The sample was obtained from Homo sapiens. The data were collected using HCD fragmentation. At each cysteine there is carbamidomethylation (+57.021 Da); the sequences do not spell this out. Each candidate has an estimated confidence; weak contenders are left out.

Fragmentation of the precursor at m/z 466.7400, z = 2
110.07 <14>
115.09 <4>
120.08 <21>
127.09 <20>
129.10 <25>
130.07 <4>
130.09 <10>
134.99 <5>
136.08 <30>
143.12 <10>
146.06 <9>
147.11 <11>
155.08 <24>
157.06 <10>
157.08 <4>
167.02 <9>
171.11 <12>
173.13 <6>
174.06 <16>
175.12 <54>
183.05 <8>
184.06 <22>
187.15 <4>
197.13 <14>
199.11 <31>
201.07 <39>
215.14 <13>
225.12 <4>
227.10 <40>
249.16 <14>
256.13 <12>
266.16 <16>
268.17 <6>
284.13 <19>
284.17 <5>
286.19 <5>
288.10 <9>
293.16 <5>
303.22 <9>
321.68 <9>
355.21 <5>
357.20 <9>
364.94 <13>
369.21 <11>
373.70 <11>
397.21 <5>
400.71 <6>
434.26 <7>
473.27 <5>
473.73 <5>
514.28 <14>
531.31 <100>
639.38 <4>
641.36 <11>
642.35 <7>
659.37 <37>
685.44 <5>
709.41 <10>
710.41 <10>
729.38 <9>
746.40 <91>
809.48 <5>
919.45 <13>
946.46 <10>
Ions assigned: 175.12 = y1, 303.22 = y2, 434.26 = y3, 531.31 = y4, 266.16 = y4^2, 659.37 = y5, 746.40 = y6, 373.70 = y6^2, 286.19 = y2-NH3, 514.28 = y4-NH3, 321.68 = y5-NH3^2, 729.38 = y6-NH3, 357.20 = internal PMK
Peptide call: WSQPMKR
Reliability: 90%
Chemical formula: C41H65N13O10S | Monoisotopic mass: 931.4698 Da | Mass error: -4.7 ppm | Matched intensity: 38% | Backbone bonds with an ion: 6 of 6 | Observed mass: 931.465 Da